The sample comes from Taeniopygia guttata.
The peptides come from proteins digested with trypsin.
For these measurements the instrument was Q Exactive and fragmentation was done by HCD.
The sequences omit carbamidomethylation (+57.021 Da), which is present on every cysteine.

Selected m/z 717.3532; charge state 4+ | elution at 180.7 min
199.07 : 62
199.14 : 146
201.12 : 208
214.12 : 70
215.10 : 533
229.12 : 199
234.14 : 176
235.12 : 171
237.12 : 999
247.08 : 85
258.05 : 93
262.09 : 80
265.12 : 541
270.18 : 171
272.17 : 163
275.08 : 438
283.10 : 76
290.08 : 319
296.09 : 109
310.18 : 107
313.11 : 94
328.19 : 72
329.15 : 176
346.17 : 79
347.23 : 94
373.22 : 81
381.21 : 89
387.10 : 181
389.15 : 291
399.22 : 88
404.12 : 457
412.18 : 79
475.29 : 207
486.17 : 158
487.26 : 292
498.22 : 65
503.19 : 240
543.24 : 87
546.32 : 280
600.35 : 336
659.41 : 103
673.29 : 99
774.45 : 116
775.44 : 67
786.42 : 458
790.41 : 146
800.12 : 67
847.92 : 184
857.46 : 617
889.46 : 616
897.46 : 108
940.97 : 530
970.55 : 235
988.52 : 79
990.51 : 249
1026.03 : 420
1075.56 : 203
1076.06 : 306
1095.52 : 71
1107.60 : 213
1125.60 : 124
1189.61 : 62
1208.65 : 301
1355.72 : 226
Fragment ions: 857.46 y7, 215.10 b2, 940.97 y16++, 786.42 y6, 404.12 internal-NCE, 275.08 internal-NC, 1026.03 y18++, 600.35 y5, 290.08 internal-CE, 1076.06 y19++ isotope, 1208.65 y10, 487.26 y4, 389.15 internal-CEV, 990.51 y17++, 503.19 internal-VNCE, 970.55 y8, 1355.72 y11, 1107.60 y9, 201.12 internal-EV-CO, 1075.56 y19++, 229.12 internal-EV, 847.92 y14++, 329.15 b3, 270.18 internal-VVA, 272.17 y2, 199.14 internal-VV, 790.41 y13++, 897.46 y15++, 310.18 internal-EVV-H2O, 399.22 internal-EVVA, 247.08 internal-NC-CO, 373.22 y3, 262.09 internal-CE-CO, 328.19 internal-EVV, 214.12 internal-VN, 1189.61 y21++
Top candidate: DVNCEVVAVSVDSHFTHLAWINTPR
Probability correct: 99%
Formula: C126H192N36O39S; Calculated mass: 2865.3868 Da; Explained intensity: 64%; Bond coverage: 20 of 24; Protein's organism: Taeniopygia guttata